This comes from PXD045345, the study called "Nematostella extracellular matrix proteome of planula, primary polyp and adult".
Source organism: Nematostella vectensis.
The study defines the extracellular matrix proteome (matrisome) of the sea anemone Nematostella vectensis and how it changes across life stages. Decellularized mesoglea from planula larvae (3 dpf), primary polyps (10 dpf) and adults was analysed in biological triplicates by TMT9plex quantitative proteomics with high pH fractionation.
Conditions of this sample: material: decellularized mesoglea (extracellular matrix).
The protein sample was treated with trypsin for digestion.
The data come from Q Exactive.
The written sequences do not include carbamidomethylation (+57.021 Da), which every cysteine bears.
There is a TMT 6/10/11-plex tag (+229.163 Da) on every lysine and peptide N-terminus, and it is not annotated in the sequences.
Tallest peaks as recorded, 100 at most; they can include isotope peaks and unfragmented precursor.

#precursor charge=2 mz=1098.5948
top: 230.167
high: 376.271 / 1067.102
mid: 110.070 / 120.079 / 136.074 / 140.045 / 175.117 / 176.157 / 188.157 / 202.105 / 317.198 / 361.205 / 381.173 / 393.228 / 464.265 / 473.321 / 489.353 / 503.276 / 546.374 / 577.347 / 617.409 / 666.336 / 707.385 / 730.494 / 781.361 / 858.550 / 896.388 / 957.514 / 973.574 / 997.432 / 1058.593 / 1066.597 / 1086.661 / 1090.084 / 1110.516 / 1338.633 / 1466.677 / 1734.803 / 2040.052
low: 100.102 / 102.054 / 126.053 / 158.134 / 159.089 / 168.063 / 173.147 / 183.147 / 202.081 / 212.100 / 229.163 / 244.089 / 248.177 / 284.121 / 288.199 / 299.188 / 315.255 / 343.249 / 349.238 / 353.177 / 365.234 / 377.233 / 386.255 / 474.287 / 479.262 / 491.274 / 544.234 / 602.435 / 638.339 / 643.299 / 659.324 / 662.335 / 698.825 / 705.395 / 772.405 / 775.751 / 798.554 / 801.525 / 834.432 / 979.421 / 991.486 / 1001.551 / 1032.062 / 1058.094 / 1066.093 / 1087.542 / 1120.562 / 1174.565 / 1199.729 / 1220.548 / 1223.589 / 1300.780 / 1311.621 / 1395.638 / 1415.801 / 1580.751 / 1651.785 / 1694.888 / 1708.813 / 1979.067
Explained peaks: {"136.074": "imm Y", "159.089": "imm W", "230.167": "tag ion", "244.089": "internal-N(deam)GA", "317.198": "b1", "376.271": "y1", "489.353": "y2", "503.276": "b2", "546.374": "y3", "617.409": "y4", "638.339": "a3", "666.336": "b3", "730.494": "y5", "781.361": "b4", "801.525": "y6", "858.550": "y7", "896.388": "b5", "973.574": "y8", "979.421": "b6-18", "997.432": "b6", "1086.661": "y9", "1110.516": "b7", "1199.729": "y10", "1223.589": "b8", "1300.780": "y11", "1338.633": "b9", "1395.638": "b10", "1415.801": "y12", "1466.677": "b11"}
Likeliest peptide: SWYDDTLLN(deam)GAIAGIK
Confidence: firm
PTMs: deamidation on N9
Calculated monoisotopic mass: 2195.1880 Da
Explained intensity: 54%
Bond coverage: 15 of 15
Taxon: Nematostella vectensis